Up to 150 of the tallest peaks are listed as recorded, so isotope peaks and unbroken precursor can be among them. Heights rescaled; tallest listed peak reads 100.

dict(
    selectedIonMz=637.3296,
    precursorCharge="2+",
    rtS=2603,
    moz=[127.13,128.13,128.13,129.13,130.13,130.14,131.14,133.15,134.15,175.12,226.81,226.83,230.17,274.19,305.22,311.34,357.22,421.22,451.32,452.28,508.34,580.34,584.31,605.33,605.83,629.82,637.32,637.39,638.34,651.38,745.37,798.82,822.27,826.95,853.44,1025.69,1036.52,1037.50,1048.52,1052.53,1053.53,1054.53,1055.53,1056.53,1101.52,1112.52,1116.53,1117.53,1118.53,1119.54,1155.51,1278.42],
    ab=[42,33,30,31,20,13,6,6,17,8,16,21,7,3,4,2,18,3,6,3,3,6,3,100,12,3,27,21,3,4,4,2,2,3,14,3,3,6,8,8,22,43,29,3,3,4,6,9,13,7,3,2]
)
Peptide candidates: {"(tmtpro)-FQASDM(ox)VR": "90%"}
Modified residues: a TMTpro tag on the N-terminus and oxidation on M6
Chemical formula: C48[13C]7H89N13[15N]2O17S
Error: -0.8 ppm
Backbone bonds with an ion: 6 of 7
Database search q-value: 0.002
Order not fixed by the main ion series: S4-D5
Identified fragments:
* 127.13 = reporter
* 128.13 = reporter
* 128.13 = reporter
* 129.13 = reporter
* 130.13 = reporter
* 130.14 = reporter
* 131.14 = reporter
* 133.15 = reporter
* 134.15 = reporter
* 175.12 = y1
* 274.19 = y2
* 305.22 = tag ion
* 357.22 = y3-CH4SO
* 421.22 = y3
* 452.28 = b1
* 580.34 = b2
* 605.33 = precursor-CH4SO^2
* 605.83 = precursor-CH4SO^2 M+1
* 651.38 = b3
* 853.44 = b5

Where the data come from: Protease used: trypsin. The experiment used Orbitrap Fusion Lumos as its mass spectrometer.